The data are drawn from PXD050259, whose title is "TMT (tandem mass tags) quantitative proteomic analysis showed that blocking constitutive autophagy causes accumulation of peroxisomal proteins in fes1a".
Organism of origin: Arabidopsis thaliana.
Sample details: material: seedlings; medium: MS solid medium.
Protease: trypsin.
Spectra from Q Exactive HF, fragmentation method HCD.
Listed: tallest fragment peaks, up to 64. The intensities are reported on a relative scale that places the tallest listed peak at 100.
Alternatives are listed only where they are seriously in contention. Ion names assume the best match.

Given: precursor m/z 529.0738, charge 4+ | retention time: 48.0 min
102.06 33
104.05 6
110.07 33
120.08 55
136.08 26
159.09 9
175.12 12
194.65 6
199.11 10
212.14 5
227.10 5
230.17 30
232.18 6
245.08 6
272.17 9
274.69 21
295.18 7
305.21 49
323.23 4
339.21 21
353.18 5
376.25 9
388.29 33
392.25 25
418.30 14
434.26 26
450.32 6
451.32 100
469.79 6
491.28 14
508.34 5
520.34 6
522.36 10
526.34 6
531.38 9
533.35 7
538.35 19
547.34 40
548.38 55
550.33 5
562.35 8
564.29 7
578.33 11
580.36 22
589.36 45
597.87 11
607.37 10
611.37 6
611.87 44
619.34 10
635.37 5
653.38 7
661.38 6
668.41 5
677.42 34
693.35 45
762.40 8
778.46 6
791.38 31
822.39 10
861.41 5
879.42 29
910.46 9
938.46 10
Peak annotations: 102.06 [Imm-E], 305.21 [cleaved tag], 339.21 [y3²⁺], 434.26 [b1], 451.32 [y1], 547.34 [b2], 562.35 [y2-H2O], 580.36 [y2], 611.87 [b5²⁺], 661.38 [b3], 668.41 [b6²⁺], 677.42 [y3], 778.46 [y4]
Putative peptide: [TMTpro]-ELNK[TMTpro]EITPEK[TMTpro], very strong, 99%
Molecular formula: C76[13C]21H164N16[15N]6O28
Precursor error: +2.3 ppm
Intensity explained: 35%
Bond coverage: 8 of 9
Observed mass: 2112.266 Da
Stretches of unproven order: K4-E5